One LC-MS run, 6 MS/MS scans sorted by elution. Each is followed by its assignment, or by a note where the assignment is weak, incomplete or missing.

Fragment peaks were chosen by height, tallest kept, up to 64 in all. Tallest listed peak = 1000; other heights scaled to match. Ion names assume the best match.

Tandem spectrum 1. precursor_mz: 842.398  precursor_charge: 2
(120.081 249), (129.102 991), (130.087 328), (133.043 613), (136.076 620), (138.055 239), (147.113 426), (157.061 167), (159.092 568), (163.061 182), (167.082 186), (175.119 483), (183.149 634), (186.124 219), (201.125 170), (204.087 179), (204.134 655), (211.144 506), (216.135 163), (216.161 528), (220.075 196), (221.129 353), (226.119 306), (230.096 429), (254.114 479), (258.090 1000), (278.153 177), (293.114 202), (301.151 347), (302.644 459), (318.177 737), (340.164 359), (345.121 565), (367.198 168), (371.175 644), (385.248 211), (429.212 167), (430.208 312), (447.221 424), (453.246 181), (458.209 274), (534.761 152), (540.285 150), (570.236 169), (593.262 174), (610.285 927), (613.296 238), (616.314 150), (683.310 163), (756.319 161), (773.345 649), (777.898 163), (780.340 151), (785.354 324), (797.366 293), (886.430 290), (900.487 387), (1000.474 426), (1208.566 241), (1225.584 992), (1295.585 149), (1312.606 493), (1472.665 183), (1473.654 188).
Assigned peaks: y1-18 (129.102), y1-17 (130.087), immonium C(cam) (133.043), immonium Y (136.076), y1 (147.113), a2 (183.149), y2-18 (186.124), y2 (204.134), b2 (211.144), internal-PQ (226.119), internal-PC[+57.0215]-28 (230.096), internal-PC[+57.0215] (258.090), internal-YE (293.114), y3-17 (301.151), y3 (318.177), internal-PQN (340.164), internal-PC[+57.0215]S (345.121), b3 (371.175), y4-18 (429.212), y4 (447.221), internal-PQNL (453.246), b4 (458.209), internal-PC[+57.0215]SPQ (570.236), y5-17 (593.262), y5 (610.285), y10(2+) (613.296), b6 (683.310), y6-17 (756.319), y6 (773.345), b7-17 (780.340), y13(2+) (785.354), b7 (797.366), y7 (886.430), y8 (1000.474), y10-17 (1208.566), y10 (1225.584), y11-17 (1295.585), y11 (1312.606), y12 (1472.665)
Top candidate: LPC[+57.0215]SPQNLYYENGK picked at isotope +1 (confident, 99%)

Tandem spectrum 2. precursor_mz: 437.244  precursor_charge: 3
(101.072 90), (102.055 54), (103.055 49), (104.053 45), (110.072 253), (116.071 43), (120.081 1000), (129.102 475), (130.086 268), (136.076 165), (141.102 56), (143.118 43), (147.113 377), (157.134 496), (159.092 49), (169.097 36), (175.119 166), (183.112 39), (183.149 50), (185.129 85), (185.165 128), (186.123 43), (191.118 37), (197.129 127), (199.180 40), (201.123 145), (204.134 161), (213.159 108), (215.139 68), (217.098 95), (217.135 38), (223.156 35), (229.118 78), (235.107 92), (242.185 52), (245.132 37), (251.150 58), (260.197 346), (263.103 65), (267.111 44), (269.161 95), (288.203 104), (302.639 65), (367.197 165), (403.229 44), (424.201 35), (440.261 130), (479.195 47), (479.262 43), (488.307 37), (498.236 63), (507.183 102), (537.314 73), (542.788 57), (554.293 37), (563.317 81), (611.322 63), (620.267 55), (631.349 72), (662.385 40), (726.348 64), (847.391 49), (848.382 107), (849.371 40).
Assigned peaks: immonium Q (101.072), immonium E (102.055), immonium H (110.072), y1-18 (129.102), y1-17 (130.086), y1 (147.113), a2 (157.134), b2 (185.129), y2-18 (242.185), y2 (260.197), internal-HLLD (479.262), y4 (488.307), y9-17(2+) (554.293)
Top candidate: ALQEEHLLDLK picked at isotope +1 (leaning, 70%)

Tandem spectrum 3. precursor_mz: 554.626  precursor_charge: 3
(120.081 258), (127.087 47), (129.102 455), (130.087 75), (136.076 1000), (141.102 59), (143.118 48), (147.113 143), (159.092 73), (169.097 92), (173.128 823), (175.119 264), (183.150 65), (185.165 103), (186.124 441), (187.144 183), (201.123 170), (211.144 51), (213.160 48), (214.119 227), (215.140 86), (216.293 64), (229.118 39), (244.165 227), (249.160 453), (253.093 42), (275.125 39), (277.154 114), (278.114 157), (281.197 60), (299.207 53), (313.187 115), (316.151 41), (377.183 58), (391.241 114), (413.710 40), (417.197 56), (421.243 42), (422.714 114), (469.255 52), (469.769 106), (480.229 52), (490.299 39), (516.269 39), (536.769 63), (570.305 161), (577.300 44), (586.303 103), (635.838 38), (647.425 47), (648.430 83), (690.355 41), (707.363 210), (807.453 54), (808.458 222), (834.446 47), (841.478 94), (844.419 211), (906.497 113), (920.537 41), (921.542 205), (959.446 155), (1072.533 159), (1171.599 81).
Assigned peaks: immonium F (120.081), immonium Y (136.076), y1 (175.119), a2 (249.160), b2 (277.154), internal-NVV (313.187), internal-YNV (377.183), y6-18(2+) (413.710), y6(2+) (422.714), y3 (469.255), y7(2+) (480.229), y8(2+) (536.769), y4 (570.305), y9-18(2+) (577.300), y9(2+) (586.303), y10(2+) (635.838), y5 (707.363), y6 (844.419), y7 (959.446), y8 (1072.533), y9 (1171.599)
Top candidate: LYNVVIDHHTFFR picked at isotope +1 (confident, 99%)

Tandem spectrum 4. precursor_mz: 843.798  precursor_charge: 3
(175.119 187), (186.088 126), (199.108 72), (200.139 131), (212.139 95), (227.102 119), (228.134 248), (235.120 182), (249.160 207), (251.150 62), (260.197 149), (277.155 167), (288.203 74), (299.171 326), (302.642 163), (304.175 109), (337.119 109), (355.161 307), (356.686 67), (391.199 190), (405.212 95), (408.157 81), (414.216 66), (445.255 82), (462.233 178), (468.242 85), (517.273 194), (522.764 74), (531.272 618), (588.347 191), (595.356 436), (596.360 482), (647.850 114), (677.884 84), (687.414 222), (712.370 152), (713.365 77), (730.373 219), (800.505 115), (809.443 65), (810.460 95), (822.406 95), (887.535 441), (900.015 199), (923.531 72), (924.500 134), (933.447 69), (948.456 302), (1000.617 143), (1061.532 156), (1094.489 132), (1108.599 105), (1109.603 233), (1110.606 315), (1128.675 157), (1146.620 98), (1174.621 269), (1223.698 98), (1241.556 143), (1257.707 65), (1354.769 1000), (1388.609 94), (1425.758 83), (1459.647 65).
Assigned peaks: y1 (175.119), internal-NA (186.088), internal-PE-28 (199.108), internal-PE (227.102), internal-PH (235.120), internal-HI (251.150), internal-PEQ (355.161), b7-18(2+) (356.686), b8-18(2+) (405.212), b8(2+) (414.216), internal-PPHI (445.255), internal-IPEQ (468.242), b10-17(2+) (522.764), b10(2+) (531.272), y5 (588.347), y12(2+) (677.884), y6 (687.414), b7-18 (712.370), b7 (730.373), y7 (800.505), y8 (887.535), y16(2+) (900.015), y9 (1000.617), b10 (1061.532), y10 (1128.675), a11 (1146.620), b11 (1174.621), y11 (1257.707), y12 (1354.769)
Top candidate: KLESNASPPHIPEQISLVALQTR picked at isotope +1 (confident, 99%)

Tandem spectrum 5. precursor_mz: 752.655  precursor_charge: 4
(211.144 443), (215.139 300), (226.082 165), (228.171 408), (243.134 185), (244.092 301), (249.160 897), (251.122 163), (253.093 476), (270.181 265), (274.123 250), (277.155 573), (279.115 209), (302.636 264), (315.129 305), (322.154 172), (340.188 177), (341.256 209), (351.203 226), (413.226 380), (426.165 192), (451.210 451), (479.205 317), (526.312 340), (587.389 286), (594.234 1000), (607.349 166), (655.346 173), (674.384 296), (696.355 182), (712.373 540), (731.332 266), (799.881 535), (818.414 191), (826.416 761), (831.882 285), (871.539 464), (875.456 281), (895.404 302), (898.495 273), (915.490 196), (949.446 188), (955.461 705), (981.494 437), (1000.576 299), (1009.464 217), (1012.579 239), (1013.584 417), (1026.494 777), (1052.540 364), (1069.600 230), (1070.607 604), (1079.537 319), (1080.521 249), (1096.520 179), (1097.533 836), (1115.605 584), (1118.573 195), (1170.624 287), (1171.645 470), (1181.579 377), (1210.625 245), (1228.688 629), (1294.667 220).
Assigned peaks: b2-17 (211.144), b2 (228.171), internal-AEN (315.129), b3 (341.256), y3 (413.226), y4 (526.312), y5 (655.346), y6 (712.373), y7 (826.416), b16(2+) (898.495), y8 (955.461), y9-17 (1009.464), y9 (1026.494), y10 (1097.533), y11 (1210.625)
Top candidate: VKLTIEIKDLQAENEALAAENGELTHR picked at isotope +2 (fairly confident, 90%)

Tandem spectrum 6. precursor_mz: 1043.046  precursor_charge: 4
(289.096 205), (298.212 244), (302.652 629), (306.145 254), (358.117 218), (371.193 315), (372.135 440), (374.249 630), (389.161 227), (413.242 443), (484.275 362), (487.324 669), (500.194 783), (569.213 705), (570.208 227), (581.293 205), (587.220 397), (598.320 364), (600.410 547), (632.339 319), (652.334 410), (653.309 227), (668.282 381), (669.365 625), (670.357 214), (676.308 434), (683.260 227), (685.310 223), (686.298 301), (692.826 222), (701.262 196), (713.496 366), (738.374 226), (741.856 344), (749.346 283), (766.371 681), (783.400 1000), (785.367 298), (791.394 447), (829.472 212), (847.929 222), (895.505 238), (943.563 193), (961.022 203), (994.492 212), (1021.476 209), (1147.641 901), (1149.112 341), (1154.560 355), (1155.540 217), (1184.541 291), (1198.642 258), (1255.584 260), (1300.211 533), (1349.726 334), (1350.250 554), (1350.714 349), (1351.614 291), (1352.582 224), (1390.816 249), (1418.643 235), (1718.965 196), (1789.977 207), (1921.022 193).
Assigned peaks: internal-C[+57.0215]Q (289.096), b3 (298.212), internal-GFT (306.145), internal-PNC[+57.0215] (372.135), b4 (413.242), b5 (484.275), y4 (487.324), internal-PNC[+57.0215]Q (500.194), b6-17 (581.293), internal-PNC[+57.0215]QS (587.220), b6 (598.320), y5 (600.410), b7-17 (652.334), b7 (669.365), y6 (713.496), b8-17 (766.371), b8 (783.400), y16(2+) (895.505), y17(2+) (961.022), b10 (994.492), y20(2+) (1147.641), y23(2+) (1300.211), y24(2+) (1349.726), b13-18 (1351.614), b13-17 (1352.582), y12 (1390.816), y15 (1718.965), y17 (1921.022)
Top candidate: ALLDANANPNC[+57.0215]QSVVGFTPLYMAAQENHLDVVILLLNK picked at isotope +3 (fairly confident, 90%)

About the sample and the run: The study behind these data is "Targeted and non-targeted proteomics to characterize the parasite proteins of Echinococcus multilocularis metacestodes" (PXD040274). Taxon: Echinococcus multilocularis. Recorded for this sample: material: metacestode vesicle tissue; method: nanoLC C18, Q Exactive, data-dependent label-free. The digest was prepared with trypsin. Fragment ions were generated by HCD.